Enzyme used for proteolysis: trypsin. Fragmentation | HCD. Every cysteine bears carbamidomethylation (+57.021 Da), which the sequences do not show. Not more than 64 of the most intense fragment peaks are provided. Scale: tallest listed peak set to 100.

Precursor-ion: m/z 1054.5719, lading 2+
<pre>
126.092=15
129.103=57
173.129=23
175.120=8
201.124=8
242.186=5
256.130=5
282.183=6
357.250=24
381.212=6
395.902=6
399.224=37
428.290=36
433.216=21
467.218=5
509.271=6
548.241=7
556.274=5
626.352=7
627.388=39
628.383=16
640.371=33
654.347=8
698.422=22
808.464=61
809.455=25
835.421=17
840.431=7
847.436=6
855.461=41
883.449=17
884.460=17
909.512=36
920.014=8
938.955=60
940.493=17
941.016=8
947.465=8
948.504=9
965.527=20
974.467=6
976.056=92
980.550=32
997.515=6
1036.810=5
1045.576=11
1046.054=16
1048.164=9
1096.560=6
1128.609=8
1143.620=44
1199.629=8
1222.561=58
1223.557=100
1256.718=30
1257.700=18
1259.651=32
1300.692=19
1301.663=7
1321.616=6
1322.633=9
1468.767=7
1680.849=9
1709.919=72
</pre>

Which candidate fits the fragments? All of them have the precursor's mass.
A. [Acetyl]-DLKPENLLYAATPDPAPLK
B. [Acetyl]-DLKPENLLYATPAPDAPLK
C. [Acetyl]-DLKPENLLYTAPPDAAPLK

Best fit: B

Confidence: firm
Labelled peaks: 357.250 y3 +PLK, 428.290 y4 +A, 640.371 y6 +PD, 808.464 y8 +PA, 909.512 y9 +T, 980.550 y10 +A, 1143.620 y11 +Y, 1256.718 y12 +L, 1709.919 y16, 855.461 y16^2, 976.056 y18^2 +LK, 399.224 b3 +[Acetyl]-DLK, 965.527 b8, 1128.609 b9 +Y, 1199.629 b10 +A, 1300.692 b11 +T, 1468.767 b13 +PA, 1680.849 b15 +PD, 129.103 y1-H2O, 242.186 y2-H2O, 381.212 b3-H2O, 835.421 b7-NH3, 948.504 b8-NH3, 1045.576 parent-H2O^2, 1046.054 parent-NH3^2, 282.183 internal APL